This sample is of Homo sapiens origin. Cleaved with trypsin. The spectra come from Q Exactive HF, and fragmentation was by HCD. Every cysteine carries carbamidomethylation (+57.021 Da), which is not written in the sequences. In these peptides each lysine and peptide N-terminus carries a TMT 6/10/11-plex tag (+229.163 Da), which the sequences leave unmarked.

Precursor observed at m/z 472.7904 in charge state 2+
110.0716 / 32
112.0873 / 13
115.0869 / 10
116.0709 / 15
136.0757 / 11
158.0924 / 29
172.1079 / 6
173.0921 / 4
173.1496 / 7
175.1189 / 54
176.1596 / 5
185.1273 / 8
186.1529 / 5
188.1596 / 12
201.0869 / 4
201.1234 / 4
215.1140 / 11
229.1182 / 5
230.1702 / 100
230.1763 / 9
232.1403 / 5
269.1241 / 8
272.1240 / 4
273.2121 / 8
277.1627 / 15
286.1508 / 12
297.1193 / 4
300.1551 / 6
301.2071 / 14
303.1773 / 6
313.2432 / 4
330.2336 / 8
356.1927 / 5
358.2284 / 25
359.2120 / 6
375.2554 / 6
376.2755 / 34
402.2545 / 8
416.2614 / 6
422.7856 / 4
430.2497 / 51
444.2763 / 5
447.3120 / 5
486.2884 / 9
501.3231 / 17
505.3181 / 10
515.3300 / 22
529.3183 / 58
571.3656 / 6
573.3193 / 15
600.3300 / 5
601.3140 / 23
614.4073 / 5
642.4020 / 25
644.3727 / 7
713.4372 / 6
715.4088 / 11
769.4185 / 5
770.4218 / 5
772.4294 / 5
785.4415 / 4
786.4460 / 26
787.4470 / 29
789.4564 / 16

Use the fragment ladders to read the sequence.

Precursor m/z 472.7904 at 2+ works out to 943.566 Da neutral mass.

y series, C-terminal residue first, counted from water plus a proton (19.018):
y1 175.1189: +156.1011 = R
y2 232.1403: +57.0214 = G
y3 303.1773: +71.0370 = A
y4 416.2614: +113.0841 = L/I
y5 515.3300: +99.0686 = V
y6 644.3727: +129.0427 = E
From the last y ion to the intact peptide (MH+): 300.20 = A with the terminal +229.16

b series from the N-terminal end, starting value H+ (1.007):
b1 301.2071: +300.1998 = A with the terminal +229.16
b2 430.2497: +129.0426 = E
b3 529.3183: +99.0686 = V
b4 642.4020: +113.0837 = L/I
b5 713.4372: +71.0352 = A
MH+ - H2O - last b ion: 213.13 = a gap that may be G + R, or N + V (this step gives no order)

The assignment is AEVIAGR, and calculation gives its mass as 943.565 Da. These steps cannot tell L from I.

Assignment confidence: very high, 99%
Peak annotations: 112.0873 imm(R-NH3), 158.0924 y1-NH3, 175.1189 y1, 215.1140 y2-NH3, 230.1702 tag ion, 232.1403 y2, 273.2121 a1, 286.1508 y3-NH3, 301.2071 b1, 303.1773 y3, 402.2545 a2, 416.2614 y4, 430.2497 b2, 501.3231 a3, 515.3300 y5, 529.3183 b3, 614.4073 a4, 642.4020 b4, 644.3727 y6, 713.4372 b5